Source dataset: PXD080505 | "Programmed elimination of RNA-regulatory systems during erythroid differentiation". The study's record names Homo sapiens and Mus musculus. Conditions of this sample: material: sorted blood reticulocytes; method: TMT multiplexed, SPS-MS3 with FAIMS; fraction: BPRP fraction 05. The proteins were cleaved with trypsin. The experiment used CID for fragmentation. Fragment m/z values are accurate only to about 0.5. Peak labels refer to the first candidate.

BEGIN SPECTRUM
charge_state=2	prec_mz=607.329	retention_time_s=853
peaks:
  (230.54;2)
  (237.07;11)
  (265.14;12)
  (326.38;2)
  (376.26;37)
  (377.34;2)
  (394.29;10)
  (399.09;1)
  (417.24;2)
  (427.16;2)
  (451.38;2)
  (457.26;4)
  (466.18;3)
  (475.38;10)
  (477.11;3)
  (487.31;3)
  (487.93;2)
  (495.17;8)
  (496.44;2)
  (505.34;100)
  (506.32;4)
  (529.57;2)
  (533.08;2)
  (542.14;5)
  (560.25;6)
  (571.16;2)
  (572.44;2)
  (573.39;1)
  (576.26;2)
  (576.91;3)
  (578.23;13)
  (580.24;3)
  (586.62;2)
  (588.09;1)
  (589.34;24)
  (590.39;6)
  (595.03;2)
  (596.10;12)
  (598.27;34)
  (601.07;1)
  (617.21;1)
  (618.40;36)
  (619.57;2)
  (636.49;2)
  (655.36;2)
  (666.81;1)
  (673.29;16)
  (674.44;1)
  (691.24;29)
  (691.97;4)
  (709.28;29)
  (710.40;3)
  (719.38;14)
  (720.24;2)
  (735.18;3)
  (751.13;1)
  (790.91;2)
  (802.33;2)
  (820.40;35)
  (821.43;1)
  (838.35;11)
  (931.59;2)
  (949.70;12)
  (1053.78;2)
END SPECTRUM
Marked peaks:
a2: 237.07
b2: 265.14
y1: 376.26
y1 13C: 377.34
b3: 394.29
y6++: 475.38
b4-H2O: 477.11
y2-H2O: 487.31
b4: 495.17
y2: 505.34
y2 13C: 506.32
b5-H2O: 578.23
b5: 596.10
parent-H2O++: 598.27
y3: 618.40
y3 13C: 619.57
b6-H2O: 691.24
b6: 709.28
b6 13C: 710.40
y4: 719.38
y4 13C: 720.24
y5: 820.40
y5 13C: 821.43
b7: 838.35
y6-H2O: 931.59
y6: 949.70
Leading candidate: TYETTLEK(+229.16)
Reliability: 99%
Other contenders: nothing close
Modified residues: a TMT 6/10/11-plex tag on K8; Monoisotopic mass: 1212.6441 Da; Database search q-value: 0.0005; Residues the ladder does not order: T1-Y2